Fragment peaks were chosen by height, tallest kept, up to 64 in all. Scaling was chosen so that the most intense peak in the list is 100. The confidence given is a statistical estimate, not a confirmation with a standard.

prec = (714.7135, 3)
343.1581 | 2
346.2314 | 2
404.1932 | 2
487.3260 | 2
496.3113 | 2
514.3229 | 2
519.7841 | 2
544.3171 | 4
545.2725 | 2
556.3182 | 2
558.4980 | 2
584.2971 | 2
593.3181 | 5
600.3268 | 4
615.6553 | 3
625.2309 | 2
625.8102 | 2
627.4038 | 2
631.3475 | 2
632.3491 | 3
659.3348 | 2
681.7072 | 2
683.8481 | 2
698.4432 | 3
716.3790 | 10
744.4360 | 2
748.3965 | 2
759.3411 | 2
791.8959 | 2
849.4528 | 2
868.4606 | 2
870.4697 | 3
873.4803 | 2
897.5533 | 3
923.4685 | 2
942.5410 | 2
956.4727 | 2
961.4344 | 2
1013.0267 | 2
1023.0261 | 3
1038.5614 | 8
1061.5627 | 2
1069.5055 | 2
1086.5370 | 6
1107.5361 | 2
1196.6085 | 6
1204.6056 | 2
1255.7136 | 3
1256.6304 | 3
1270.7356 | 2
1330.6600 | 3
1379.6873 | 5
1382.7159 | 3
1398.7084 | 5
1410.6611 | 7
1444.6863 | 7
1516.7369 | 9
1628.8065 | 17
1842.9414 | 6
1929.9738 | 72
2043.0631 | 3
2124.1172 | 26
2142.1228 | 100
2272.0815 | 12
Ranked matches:
1. VLSK[+86.0368]LADMHSTEISLQQR (confidence 0.90)
Theoretical neutral mass: 2141.1151 Da
Backbone bonds with an ion: 11 of 17
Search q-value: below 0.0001
Protein match: Nuclear pore complex protein Nup155 (Nup155, Q99P88)
Stretches of unproven order: D7-H9, S10-T11, L15-R18
Annotated peaks: 496.3113 b4-H2O; 514.3229 b4; 544.3171 y4; 627.4038 b5; 631.3475 y5; 698.4432 b6; 744.4360 y6; 873.4803 y7; 956.4727 y16-H2O 2+; 1013.0267 y17-H2O 2+; 1061.5627 y9; 1398.7084 b12; 1444.6863 y12; 1628.8065 y14; 1842.9414 y15; 1929.9738 y16; 2043.0631 y17; 2142.1228 precursor

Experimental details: Material from Mus musculus was analysed. enzyme=trypsin. The instrument in this experiment was timsTOF Pro. Fragments with a clear isotope pattern were recalculated as singly charged ions.